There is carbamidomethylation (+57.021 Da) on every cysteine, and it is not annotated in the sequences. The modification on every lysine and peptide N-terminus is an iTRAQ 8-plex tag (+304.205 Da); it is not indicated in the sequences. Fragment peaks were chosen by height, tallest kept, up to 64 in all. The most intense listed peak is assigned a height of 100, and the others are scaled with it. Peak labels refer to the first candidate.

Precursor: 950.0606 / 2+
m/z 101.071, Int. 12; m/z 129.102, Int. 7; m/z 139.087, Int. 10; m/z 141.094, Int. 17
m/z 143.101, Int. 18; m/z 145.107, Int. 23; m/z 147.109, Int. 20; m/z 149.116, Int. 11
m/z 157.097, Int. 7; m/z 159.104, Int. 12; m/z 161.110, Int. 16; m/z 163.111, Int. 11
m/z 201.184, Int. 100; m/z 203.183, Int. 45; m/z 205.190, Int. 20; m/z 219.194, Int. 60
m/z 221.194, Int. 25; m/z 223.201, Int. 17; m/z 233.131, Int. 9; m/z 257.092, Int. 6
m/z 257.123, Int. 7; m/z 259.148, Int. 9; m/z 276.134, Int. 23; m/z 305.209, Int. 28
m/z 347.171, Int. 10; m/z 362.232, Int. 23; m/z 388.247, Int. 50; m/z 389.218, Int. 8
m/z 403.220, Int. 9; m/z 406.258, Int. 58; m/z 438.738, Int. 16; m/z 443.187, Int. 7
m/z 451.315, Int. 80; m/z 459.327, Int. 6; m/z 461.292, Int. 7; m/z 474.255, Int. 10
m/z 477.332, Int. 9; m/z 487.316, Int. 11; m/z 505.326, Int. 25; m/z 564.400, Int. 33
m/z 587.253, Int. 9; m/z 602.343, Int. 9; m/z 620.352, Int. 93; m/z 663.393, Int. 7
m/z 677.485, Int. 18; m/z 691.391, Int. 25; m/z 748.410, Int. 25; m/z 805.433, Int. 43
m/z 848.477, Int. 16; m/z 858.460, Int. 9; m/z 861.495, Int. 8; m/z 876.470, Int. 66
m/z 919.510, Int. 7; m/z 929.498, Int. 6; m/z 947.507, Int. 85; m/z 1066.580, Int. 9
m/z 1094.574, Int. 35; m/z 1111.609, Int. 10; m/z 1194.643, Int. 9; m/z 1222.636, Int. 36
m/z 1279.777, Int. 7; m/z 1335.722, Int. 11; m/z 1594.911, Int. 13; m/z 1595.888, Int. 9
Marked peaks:
- y1, 451.315
- y2, 564.400
- y3, 677.485
- y10, 1279.777
- b1, 406.258
- b2, 505.326
- b3, 620.352
- b4, 691.391
- b5, 748.410
- b6, 805.433
- b7, 876.470
- b8, 947.507
- b9, 1094.574
- b10, 1222.636
- b11, 1335.722
- b2-H2O, 487.316
- b3-H2O, 602.343
- b7-H2O, 858.460
- b8-H2O, 929.498
- a2, 477.332
- a4, 663.393
- a7, 848.477
- a8, 919.510
- a9, 1066.580
- a10, 1194.643
- internal AGGA, 257.123
- internal FQ, 276.134
- internal AFQ, 347.171
- internal FQL, 389.218
- immonium Q, 101.071
- intact tag, 305.209
Interpretation: TVDAGGAAFQLLK (0.99)
Precursor mass error: -1.1 ppm
Intensity explained: 57%
Cleavages seen: 12 of 12
From protein: RNA helicase (PHATRDRAFT_27821, B7G0R3)
Location: 708-720

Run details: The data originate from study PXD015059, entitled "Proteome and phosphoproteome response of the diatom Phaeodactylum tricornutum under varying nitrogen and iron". Derived from Phaeodactylum tricornutum. Sample details: material: cells. Proteolysis: trypsin. What were the spectra measured on? LTQ Orbitrap Velos.